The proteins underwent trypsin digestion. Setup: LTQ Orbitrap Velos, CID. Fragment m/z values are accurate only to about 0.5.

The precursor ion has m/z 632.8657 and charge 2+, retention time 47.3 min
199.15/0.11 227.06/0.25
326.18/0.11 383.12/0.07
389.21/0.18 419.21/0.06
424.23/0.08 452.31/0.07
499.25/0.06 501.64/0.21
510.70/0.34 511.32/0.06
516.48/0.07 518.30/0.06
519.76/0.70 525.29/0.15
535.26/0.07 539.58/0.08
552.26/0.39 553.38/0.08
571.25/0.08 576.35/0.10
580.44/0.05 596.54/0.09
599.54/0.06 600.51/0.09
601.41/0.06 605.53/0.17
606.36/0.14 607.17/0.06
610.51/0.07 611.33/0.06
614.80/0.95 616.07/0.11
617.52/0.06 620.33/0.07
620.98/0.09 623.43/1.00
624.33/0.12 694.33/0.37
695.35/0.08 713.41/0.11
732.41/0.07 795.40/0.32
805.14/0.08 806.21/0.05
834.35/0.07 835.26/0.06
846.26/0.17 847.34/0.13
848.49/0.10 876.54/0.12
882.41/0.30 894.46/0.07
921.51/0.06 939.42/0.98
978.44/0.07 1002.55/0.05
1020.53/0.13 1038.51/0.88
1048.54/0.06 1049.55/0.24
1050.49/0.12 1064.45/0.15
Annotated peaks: [(199.15, "a2"), (227.06, "b2"), (326.18, "b3"), (383.12, "b4"), (389.21, "y3"), (452.31, "b5-H2O"), (510.70, "y10-H2O^2"), (519.76, "y10^2"), (535.26, "y4-NH3"), (552.26, "y4"), (571.25, "b6"), (576.35, "y11^2"), (623.43, "y5"), (694.33, "y6"), (713.41, "b8"), (795.40, "y7"), (876.54, "b9"), (882.41, "y8"), (921.51, "y9-H2O"), (939.42, "y9"), (1020.53, "y10-H2O"), (1038.51, "y10")]
Possible peptides: {"LLVGSTAAYTIR": "99%"}
Mods: none
Precursor mass error: -1.5 ppm
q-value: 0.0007
Order not fixed by the main ion series: T10-R12